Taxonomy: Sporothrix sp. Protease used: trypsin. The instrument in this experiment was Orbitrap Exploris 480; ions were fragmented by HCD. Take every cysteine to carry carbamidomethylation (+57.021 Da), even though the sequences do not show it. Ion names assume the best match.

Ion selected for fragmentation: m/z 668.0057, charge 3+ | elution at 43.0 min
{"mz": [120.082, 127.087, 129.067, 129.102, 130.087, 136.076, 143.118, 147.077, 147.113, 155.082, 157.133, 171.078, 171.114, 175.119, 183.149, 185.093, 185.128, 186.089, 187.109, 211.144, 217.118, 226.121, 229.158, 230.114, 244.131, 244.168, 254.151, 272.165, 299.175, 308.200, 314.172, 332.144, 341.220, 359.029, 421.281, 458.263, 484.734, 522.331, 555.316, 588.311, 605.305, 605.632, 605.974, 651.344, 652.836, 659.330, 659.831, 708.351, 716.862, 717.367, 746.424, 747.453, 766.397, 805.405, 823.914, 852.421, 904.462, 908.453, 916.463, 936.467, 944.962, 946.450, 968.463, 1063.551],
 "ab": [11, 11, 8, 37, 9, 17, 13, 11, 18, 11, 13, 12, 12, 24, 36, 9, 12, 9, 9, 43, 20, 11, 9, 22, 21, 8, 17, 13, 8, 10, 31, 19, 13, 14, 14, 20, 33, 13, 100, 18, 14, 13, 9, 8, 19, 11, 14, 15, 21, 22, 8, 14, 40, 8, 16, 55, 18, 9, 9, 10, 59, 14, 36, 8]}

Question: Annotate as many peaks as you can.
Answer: 175.12 y1 +R; 746.42 y6; 588.31 y10++; 652.84 y11++ +E; 716.86 y12++ +Q; 766.40 y13++ +V; 823.91 y14++ +D; 852.42 y15++ +G; 916.46 y16++ +Q; 944.96 y17++ +G; 171.11 b2 +IG; 299.18 b3 +Q; 708.35 y12-NH3++; 143.12 a2; 136.08 Y immonium; 717.37 y12++ isotope

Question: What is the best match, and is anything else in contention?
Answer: IGQGDVQEGTDRPLYPTR
Confidence in the match: confident, 99%
Also possible: none in contention